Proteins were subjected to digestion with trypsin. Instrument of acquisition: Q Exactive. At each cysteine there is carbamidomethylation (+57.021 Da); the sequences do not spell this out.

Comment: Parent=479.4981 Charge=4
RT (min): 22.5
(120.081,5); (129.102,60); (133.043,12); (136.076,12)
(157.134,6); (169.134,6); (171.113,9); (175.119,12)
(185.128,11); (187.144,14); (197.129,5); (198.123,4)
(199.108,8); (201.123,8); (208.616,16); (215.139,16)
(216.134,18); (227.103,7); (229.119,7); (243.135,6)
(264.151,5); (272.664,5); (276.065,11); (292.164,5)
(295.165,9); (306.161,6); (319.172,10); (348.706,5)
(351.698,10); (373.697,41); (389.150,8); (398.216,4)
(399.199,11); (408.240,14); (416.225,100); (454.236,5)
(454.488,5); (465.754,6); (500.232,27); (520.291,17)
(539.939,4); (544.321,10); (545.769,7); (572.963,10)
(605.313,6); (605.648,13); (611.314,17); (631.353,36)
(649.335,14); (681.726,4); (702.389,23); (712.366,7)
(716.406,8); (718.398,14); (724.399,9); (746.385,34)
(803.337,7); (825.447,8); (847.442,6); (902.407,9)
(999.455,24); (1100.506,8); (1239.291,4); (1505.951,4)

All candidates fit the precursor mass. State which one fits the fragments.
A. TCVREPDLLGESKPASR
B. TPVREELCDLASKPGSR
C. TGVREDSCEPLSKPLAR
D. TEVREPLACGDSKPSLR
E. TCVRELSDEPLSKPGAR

Best fit: B

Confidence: near certain, 99%
Labelled peaks:
175.119 y1
319.172 y3
416.225 y4
208.616 y4++
544.321 y5
272.664 y5++
631.353 y6
702.389 y7
351.698 y7++
408.240 y8++
465.754 y9++
545.769 y10++
539.939 y14+++
572.963 y15+++
605.313 y16+++
454.236 y16++++
199.108 b2
292.164 b5++
712.366 b6
825.447 b7
1100.506 b9
398.216 y4-H2O
399.199 y4-NH3
264.151 y5-NH3++
171.113 a2
157.134 LA-CO internal
169.134 PV-CO internal
185.128 LA internal
197.129 PV internal
198.123 SK-H2O internal
201.123 DL-CO internal
215.139 EL-CO internal
216.134 SK internal
229.119 DL internal
243.135 EL internal
276.065 CD internal
389.150 LCD internal
611.314 PVREE internal
724.399 PVREEL internal
133.043 imm(C(cam))
454.488 y16++++ 13C